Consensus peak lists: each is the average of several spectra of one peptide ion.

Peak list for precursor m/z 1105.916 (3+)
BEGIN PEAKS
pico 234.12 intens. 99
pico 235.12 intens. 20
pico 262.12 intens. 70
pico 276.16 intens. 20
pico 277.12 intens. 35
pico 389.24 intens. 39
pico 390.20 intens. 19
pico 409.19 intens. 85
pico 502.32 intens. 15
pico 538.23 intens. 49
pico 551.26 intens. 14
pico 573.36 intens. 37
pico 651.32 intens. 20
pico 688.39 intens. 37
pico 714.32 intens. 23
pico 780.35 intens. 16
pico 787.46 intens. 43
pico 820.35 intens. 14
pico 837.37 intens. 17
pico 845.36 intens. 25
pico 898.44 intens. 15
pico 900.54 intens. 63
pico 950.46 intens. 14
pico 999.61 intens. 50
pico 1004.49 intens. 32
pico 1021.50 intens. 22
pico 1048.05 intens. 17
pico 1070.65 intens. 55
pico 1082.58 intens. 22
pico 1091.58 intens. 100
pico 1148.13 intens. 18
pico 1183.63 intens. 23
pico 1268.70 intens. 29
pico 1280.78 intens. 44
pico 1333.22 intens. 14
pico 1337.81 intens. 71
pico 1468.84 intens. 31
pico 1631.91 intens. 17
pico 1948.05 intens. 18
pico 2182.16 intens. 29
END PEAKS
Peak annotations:
- y2, 276.16
- y3, 389.24
- y4, 502.32
- y5, 573.36
- y6, 688.39
- y7, 787.46
- y8, 900.54
- y9, 999.61
- y10, 1070.65
- y12, 1280.78
- y13, 1337.81
- y14, 1468.84
- y15, 1631.91
- y19, 1948.05
- y21, 2182.16
- y21^2, 1091.58
- y22^2, 1148.13
- y23^2, 1183.63
- y25^2, 1268.70
- y26^2, 1333.22
- b2, 262.12
- b3, 409.19
- b4, 538.23
- b5, 651.32
- b6, 780.35
- b7, 837.37
- b8, 950.46
- b9, 1021.50
- y21-18^2, 1082.58
- b7-17, 820.35
- a2, 234.12
- PH internal, 235.12
- FE internal, 277.12
- FEL internal, 390.20
- PHGTSA internal, 551.26
Likeliest peptide: NFFELEGIAIPHGTSAYMGPIAVLVDAIIEK (confident)
Modifications: none | Elemental formula: C154H239N35O44S | Matched intensity: 92% | Cleavages seen: 23 of 30 | Organism: Escherichia coli | Stretches of unproven order: N1-F2, P11-H12, G13-A16, P20-I21, E30-K31

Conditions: The sample was obtained from Escherichia coli. Fragmented using HCD.